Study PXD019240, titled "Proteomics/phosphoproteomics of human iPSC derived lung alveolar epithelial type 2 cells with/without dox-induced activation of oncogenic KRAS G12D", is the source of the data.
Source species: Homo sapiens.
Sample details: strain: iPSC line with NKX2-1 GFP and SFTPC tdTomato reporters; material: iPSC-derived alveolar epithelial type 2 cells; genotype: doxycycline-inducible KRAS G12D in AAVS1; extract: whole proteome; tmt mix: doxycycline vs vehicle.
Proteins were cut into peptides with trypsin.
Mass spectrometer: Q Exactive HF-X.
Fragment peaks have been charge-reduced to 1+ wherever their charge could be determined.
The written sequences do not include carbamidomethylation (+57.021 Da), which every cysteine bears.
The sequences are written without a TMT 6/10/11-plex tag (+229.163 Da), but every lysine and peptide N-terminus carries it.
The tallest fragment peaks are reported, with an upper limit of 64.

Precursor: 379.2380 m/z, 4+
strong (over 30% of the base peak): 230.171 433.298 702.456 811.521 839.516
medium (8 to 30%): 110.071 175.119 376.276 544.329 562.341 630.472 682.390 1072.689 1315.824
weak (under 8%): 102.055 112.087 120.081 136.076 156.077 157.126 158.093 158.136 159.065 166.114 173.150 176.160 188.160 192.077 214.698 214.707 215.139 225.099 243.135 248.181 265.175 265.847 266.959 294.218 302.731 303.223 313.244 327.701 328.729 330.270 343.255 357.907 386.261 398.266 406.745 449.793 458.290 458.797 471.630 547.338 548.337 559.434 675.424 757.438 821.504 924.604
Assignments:
mz,ion
376.276,y(1) +K
433.298,y(2) +G
562.341,y(3) +E
675.424,y(4) +L
406.745,y(5)++ +H
294.218,b(1)++ +K
702.456,b(2) +N(+0.98)
839.516,b(3) +H
544.329,y(3)-H2O
821.504,b(3)-H2O
559.434,a(1)
811.521,a(3)
215.139,int LE-CO
243.135,int LE
102.055,Imm-E
110.071,Imm-H
230.171,tag ion
Hits: {"KN(+0.98)HLEGK": "almost certain"}
Mods: deamidation on N2
Formula: C59[13C]12H119N14[15N]3O18
Calculated mass: 1512.9233 Da
Mass error: -0.2 ppm
Intensity explained: 76%
Backbone bonds with an ion: 6 of 6
Organism: Homo sapiens
Measured neutral mass: 1512.923 Da
Residues whose order the peaks leave open: none